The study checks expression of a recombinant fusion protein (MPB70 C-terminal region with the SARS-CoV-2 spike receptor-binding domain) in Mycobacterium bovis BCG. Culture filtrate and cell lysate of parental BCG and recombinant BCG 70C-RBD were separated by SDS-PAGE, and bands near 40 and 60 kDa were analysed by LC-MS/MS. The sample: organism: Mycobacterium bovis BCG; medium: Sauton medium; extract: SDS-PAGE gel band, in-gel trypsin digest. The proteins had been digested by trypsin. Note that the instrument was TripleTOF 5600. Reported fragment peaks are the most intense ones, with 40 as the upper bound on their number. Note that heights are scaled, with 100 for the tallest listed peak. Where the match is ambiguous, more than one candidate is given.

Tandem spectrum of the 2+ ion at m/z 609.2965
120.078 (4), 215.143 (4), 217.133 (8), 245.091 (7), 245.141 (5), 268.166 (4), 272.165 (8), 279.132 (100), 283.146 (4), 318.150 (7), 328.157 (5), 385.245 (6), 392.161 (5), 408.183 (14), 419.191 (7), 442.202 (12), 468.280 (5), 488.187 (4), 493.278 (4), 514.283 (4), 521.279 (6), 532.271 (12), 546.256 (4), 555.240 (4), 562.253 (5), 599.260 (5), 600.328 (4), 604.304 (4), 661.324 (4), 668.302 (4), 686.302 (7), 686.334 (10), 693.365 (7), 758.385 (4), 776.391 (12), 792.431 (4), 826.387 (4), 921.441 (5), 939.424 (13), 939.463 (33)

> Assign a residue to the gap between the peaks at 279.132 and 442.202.
That is a gap of 163.070, so it matches tyrosine (Y) (residue mass 163.063).

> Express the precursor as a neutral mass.
Applying (m/z − 1.00728) × 2 yields 1216.578 Da.

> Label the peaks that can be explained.
279.132 y2; 939.463 b8; 442.202 y3; 532.271 b5; 776.391 b7; 686.334 y5; 272.165 TAV internal; 419.191 TAVM[Oxidation] internal; 245.091 M[Oxidation]P internal; 318.150 AVM[Oxidation] internal; 385.245 b4; 392.161 M[Oxidation]PF internal; 468.280 b5-CH4SO; 921.441 b8-H2O; 215.143 b2; 268.166 b3-H2O; 514.283 b5-H2O; 758.385 b7-H2O; 120.078 imm(F)

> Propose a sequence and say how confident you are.
ITAVM[Oxidation]PFYPY - very strong

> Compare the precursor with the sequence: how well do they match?
m/z calculated: 609.2992. Resulting error: -4.4 ppm.